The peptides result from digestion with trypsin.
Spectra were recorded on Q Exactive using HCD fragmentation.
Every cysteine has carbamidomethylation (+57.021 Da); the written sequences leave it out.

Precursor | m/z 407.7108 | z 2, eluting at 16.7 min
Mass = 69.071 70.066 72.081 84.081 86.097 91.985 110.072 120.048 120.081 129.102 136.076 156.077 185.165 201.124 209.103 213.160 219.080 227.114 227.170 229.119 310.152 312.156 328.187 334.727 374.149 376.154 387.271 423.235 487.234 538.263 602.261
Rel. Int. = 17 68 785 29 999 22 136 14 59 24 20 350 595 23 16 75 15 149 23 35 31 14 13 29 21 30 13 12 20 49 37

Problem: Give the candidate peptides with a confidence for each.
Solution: VIDLM[+15.9949]AH, probability 0.99

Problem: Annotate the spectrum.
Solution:
m/z 72.081: immonium V
m/z 86.097: immonium L/I
m/z 110.072: immonium H
m/z 156.077: y1
m/z 185.165: a2
m/z 201.124: int. ID-28
m/z 209.103: y2-18
m/z 213.160: b2
m/z 219.080: int. M[+15.9949]A
m/z 227.114: y2
m/z 229.119: int. ID
m/z 310.152: y3-64
m/z 328.187: b3
m/z 374.149: y3
m/z 376.154: int. DLM[+15.9949]
m/z 423.235: y4-64
m/z 487.234: y4
m/z 538.263: y5-64
m/z 602.261: y5

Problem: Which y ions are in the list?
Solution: y1, y2, y3, y4 and y5.

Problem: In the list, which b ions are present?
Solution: b2 and b3.

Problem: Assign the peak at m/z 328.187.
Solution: That's b3 at m/z 328.187, in other words the first 3 residues (VID), charge 1+.

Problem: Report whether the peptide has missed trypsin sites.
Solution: No.